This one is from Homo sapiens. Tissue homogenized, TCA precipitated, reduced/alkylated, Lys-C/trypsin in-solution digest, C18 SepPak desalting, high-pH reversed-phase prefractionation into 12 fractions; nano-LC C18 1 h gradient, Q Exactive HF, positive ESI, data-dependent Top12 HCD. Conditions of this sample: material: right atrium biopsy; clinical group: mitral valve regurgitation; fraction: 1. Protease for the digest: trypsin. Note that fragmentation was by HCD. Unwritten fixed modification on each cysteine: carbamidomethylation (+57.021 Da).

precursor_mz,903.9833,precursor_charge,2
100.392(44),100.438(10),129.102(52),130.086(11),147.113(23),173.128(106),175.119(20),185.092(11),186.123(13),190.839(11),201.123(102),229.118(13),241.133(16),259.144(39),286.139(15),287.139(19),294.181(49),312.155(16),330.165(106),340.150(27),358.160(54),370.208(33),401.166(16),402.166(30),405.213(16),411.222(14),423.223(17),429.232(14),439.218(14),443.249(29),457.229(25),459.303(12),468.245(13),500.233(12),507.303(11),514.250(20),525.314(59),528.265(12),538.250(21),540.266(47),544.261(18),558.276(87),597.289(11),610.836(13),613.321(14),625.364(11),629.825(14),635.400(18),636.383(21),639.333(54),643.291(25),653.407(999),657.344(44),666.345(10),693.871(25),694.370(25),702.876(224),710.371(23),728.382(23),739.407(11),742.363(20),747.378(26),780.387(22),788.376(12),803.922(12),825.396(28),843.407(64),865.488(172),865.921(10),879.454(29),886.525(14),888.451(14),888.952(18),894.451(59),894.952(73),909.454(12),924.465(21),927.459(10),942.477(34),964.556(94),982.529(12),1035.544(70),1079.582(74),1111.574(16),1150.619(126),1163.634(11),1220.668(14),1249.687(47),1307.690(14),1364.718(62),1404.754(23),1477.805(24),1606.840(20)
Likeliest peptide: TVELDVADVPDPPRGVK (0.99)
Calculated mass: 1805.9523 Da | Bond coverage: 11 of 16 | From protein: Titin (TTN, Q8WZ42) | Precursor neutral mass: 1805.952 Da
Ions assigned: [(147.113, "y1 +K"), (459.303, "y4 +RGV"), (653.407, "y6 +PP"), (865.488, "y8 +PD"), (964.556, "y9 +V"), (1079.582, "y10 +D"), (1150.619, "y11 +A"), (1249.687, "y12 +V"), (1364.718, "y13 +D"), (1477.805, "y14 +L"), (739.407, "y14²⁺"), (1606.840, "y15 +E"), (803.922, "y15²⁺"), (201.123, "b2 +TV"), (330.165, "b3 +E"), (443.249, "b4 +L"), (558.276, "b5 +D"), (657.344, "b6 +V"), (728.382, "b7 +A"), (843.407, "b8 +D"), (942.477, "b9 +V"), (129.102, "y1-H2O"), (130.086, "y1-NH3"), (636.383, "y6-NH3"), (312.155, "b3-H2O"), (540.266, "b5-H2O"), (639.333, "b6-H2O"), (710.371, "b7-H2O"), (825.396, "b8-H2O"), (924.465, "b9-H2O"), (173.128, "a2"), (229.118, "int(VE)"), (286.139, "int(DVA)"), (340.150, "int(ELD-H2O)"), (358.160, "int(ELD)"), (401.166, "int(DVAD)"), (457.229, "int(VELD)"), (507.303, "int(PPRGV)")]